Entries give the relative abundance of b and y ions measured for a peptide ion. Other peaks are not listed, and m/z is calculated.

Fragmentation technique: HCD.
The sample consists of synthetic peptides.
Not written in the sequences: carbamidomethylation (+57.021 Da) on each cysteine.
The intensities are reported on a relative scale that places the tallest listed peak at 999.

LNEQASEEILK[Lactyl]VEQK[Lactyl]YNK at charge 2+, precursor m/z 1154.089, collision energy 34
147.113 122 y1
228.134 569 b2
261.156 412 y2
357.177 631 b3
424.219 476 y3
485.235 141 b4
556.273 214 b5
624.335 680 y4
752.394 439 y5
881.436 999 y6
901.390 168 b8
980.505 939 y7
1014.474 92 b9
1127.558 93 b10
1180.621 897 y8
1293.705 810 y9
1406.789 374 y10
1535.832 376 y11
1664.874 101 y12
1751.906 304 y13
1822.943 198 y14

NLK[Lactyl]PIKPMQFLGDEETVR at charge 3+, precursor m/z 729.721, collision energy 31
175.119 999 y1
228.134 163 b2
375.235 132 y3
383.745 51 b6^2
428.250 160 b3
432.271 37 b7^2
497.791 149 b8^2
504.278 162 y4
525.303 57 b4
597.293 81 y10^2
633.320 168 y5
662.814 49 y11^2
691.897 24 b11^2
711.340 273 y12^2
748.347 142 y6
766.482 313 b6
775.388 99 y13^2
805.369 664 y7
880.456 196 y15^2
918.453 256 y8
957.487 21 b16^2
980.514 133 y16^2
1065.521 128 y9
1193.580 154 y10
1421.673 56 y12

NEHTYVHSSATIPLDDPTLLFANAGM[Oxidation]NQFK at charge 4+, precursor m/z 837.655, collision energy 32
147.113 174 y1
294.181 202 y2
370.673 6 y6^2
381.152 45 b3
422.240 107 y3
441.199 999 b7^2
463.213 5 y8^2
482.199 64 b4
484.715 43 b8^2
536.283 124 y4
563.749 222 b10^2
594.276 9 b16^3
614.273 339 b11^2
626.627 27 b17^3
628.808 18 y11^2
645.263 30 b5
660.310 184 b18^3
670.815 343 b12^2
683.318 77 y5
685.350 22 y12^2
719.341 85 b13^2
740.340 457 y6
744.331 222 b6
775.884 50 b14^2
784.401 20 y14^2
811.377 255 y7
833.397 204 b15^2
841.914 10 y15^2
881.390 30 b7
890.910 497 b16^2
899.427 17 y16^2
925.420 401 y8
955.969 46 y17^2
968.422 63 b8
989.961 108 b18^2
996.457 519 y9
1004.496 29 y18^2
1046.503 81 b19^2
1103.045 26 b20^2
1143.525 435 y10
1227.539 54 b11
1256.609 163 y11
1304.638 46 b24^2
1340.623 305 b12
1369.693 60 y12
1470.741 27 y13
1550.760 16 b14
1552.761 9 y28^2